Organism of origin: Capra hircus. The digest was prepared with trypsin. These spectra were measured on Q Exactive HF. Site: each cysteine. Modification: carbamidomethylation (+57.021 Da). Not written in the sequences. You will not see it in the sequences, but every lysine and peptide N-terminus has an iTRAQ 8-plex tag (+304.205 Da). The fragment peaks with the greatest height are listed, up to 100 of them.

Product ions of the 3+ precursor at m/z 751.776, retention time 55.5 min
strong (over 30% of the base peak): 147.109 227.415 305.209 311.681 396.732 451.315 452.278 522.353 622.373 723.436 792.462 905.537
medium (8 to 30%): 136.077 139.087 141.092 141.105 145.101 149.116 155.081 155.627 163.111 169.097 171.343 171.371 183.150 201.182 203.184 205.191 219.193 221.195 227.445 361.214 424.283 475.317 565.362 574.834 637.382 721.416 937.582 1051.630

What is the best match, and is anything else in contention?
GLM[+15.9949]VALVTPPAVFDAK
Match probability: 0.99
Other contenders: none

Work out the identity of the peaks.
305.21 tag ion, 451.32 y1, 475.32 b2, 522.35 y2, 574.83 y8 2+, 637.38 y3, 721.42 b4, 792.46 b5, 905.54 b6

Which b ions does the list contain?
b2, b4, b5 and b6.

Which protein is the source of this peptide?
Annexin (ANXA3, A0A8C2NM08), residues 109 to 124.